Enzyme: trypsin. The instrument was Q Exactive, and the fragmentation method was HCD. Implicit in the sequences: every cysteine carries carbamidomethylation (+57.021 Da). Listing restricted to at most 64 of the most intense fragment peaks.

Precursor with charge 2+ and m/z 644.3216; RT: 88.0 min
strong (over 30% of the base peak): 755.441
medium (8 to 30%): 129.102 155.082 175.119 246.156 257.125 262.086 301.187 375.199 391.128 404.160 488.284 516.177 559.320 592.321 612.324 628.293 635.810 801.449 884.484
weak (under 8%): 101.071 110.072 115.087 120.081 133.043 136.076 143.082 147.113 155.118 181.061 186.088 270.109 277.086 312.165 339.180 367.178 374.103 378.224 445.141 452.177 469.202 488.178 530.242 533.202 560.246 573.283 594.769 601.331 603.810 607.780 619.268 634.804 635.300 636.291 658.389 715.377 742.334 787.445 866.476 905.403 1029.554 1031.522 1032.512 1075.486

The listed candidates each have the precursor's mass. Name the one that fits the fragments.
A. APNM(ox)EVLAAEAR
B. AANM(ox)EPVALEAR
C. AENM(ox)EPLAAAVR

It is B, AANM(ox)EPVALEAR. b and y ions matched in the spectrum: 3 for A, 15 for B and 1 for C.

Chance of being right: 99%
Fragment ions:
m/z 115.087: a2
m/z 143.082: b2
m/z 175.119: y1
m/z 186.088: internal AN
m/z 246.156: y2
m/z 257.125: b3
m/z 262.086: internal NM(ox)
m/z 277.086: internal M(ox)E
m/z 375.199: y3
m/z 378.224: y7²⁺
m/z 391.128: internal NM(ox)E
m/z 404.160: b4
m/z 469.202: b5-CH4SO
m/z 488.178: internal NM(ox)EP
m/z 488.284: y4
m/z 516.177: b5-NH3
m/z 533.202: b5
m/z 559.320: y5
m/z 573.283: y10²⁺
m/z 612.324: parent-CH4SO²⁺
m/z 635.810: parent-NH3²⁺
m/z 658.389: y6
m/z 755.441: y7
m/z 866.476: y8-H2O
m/z 884.484: y8
m/z 1031.522: y9